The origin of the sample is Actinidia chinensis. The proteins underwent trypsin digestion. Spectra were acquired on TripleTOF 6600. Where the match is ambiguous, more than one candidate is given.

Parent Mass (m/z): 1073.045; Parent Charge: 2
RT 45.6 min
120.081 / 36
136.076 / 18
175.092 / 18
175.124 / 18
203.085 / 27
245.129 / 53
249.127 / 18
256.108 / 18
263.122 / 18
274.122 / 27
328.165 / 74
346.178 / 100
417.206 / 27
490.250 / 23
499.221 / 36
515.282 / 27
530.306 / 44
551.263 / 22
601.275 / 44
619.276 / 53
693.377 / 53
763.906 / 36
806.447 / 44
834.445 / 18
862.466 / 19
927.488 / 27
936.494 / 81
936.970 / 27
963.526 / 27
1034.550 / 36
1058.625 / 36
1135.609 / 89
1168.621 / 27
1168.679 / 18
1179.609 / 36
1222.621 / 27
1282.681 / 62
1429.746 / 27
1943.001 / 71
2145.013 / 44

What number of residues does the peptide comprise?
The peptide is 18 residues long.

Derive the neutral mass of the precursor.
Taking the proton mass 1.00728 off the m/z and then multiplying by 2 gives 2144.075 Da.

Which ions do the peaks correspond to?
530.31 → y4
693.38 → y5
806.45 → y6
1034.55 → y8
1135.61 → y9
1282.68 → y10
1429.75 → y11
763.91 → y12^2
936.49 → y15^2
1943.00 → y16
203.09 → b2
274.12 → b3
927.49 → y15-H2O^2
256.11 → b3-H2O
601.28 → b6-H2O
175.09 → a2
245.13 → int(PF)
328.17 → int(PFT-H2O)
346.18 → int(PFT)
120.08 → immonium F
136.08 → immonium Y

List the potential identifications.
AMAPFTPFFTEVLYQNLR (confidence 99%)

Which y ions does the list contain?
y4, y5, y6, y8, y9, y10, y11, y12, y15 and y16.

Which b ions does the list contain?
b2 and b3.

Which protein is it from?
isoleucine--tRNA ligase (CEY00_Acc08963, A0A2R6R952), residues 935 to 952; number of other genes with the same peptide: 1.